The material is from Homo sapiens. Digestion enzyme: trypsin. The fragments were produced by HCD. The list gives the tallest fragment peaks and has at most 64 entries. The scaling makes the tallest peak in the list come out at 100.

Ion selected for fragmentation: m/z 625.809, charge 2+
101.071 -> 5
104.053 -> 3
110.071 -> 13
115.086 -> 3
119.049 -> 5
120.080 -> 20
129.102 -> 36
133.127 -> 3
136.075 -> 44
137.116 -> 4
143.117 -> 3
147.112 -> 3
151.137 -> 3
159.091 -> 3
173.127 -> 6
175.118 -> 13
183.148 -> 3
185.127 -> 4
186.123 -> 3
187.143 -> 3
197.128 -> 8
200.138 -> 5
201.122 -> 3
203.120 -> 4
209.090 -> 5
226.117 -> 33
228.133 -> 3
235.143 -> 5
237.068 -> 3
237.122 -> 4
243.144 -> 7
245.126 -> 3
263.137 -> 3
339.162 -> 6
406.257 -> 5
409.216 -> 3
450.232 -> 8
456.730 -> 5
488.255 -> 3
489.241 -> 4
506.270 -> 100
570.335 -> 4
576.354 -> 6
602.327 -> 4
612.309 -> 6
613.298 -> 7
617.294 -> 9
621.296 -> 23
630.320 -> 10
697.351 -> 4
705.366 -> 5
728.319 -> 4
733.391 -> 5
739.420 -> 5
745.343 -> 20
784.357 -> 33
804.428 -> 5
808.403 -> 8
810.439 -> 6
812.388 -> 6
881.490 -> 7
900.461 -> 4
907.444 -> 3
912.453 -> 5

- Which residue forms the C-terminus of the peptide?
  R = arginine.

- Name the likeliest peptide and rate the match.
  1. [Gln->pyro-Glu]-QLNKYDPFSR - very high

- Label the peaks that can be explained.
  imm(Q) (101.071), imm(F) (120.080), imm(Y) (136.075), y(1) (175.118), a(2) (197.128), int. LN-CO (200.138), int. LN (228.133), int. NK (243.144), y(2)-NH3 (245.126), b(3) (339.162), y(3) (409.216), b(4)-NH3 (450.232), y(7)^2+ (456.730), y(4)-H2O (488.255), y(4)-NH3 (489.241), y(4) (506.270), a(5) (602.327), b(5)-H2O (612.309), b(5)-NH3 (613.298), p-NH3^2+ (617.294), y(5) (621.296), b(5) (630.320), b(6)-NH3 (728.319), b(6) (745.343), y(6) (784.357), y(7) (912.453)